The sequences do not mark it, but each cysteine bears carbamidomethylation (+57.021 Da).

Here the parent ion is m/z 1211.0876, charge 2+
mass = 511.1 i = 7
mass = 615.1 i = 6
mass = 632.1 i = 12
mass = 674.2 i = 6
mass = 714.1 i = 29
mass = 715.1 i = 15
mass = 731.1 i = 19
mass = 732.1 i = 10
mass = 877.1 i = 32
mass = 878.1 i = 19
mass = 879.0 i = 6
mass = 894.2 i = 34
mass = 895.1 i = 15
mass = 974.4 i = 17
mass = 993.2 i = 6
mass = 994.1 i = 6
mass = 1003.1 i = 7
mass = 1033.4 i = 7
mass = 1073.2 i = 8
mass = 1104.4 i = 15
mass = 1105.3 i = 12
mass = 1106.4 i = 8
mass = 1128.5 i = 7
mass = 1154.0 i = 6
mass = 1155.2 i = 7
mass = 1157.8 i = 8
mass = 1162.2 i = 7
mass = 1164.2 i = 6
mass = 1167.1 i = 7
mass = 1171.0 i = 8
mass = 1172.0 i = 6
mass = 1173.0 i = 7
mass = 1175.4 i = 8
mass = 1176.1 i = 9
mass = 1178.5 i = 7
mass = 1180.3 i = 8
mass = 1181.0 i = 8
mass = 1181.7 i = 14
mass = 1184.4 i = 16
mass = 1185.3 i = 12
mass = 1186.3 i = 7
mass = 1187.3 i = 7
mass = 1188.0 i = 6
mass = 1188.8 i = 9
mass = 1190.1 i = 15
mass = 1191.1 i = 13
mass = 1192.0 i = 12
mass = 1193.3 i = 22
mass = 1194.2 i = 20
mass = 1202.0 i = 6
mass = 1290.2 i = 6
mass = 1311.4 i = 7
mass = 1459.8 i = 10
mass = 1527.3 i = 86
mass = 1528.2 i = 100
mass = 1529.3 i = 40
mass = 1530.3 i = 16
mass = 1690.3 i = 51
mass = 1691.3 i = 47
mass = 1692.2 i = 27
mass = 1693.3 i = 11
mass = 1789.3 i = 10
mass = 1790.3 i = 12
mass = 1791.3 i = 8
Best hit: NVFGDVVYPEVEATNLYYGGSK
Posterior probability: 0.90
Molecular formula: C111H161N25O36; Monoisotopic mass: 2420.1536 Da; Error: +2.9 ppm; Cleavages seen: 8 of 21; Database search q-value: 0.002; Measured neutral mass: 2420.161 Da; Stretches of unproven order: F3-V6, P9-E12, A13-L16, Y18-K22
Assigned peaks:
m/z 511.1: y5
m/z 615.1: b6-NH3
m/z 632.1: b6
m/z 674.2: y6
m/z 714.1: b7-NH3
m/z 715.1: b7-NH3+i
m/z 731.1: b7
m/z 732.1: b7+i
m/z 877.1: b8-NH3
m/z 878.1: b8-NH3+i
m/z 894.2: b8
m/z 895.1: b8+i
m/z 974.4: b9-NH3
m/z 1073.2: y10
m/z 1104.4: y20(2+)
m/z 1154.0: y21(2+)
m/z 1184.4: y11-H2O
m/z 1185.3: y11-H2O+i
m/z 1202.0: prec-H2O(2+)
m/z 1527.3: y14
m/z 1690.3: y15
m/z 1691.3: y15+i

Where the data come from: Protease used: trypsin. These are CID spectra. Fragment masses are of low resolution, good to about 0.5 m/z.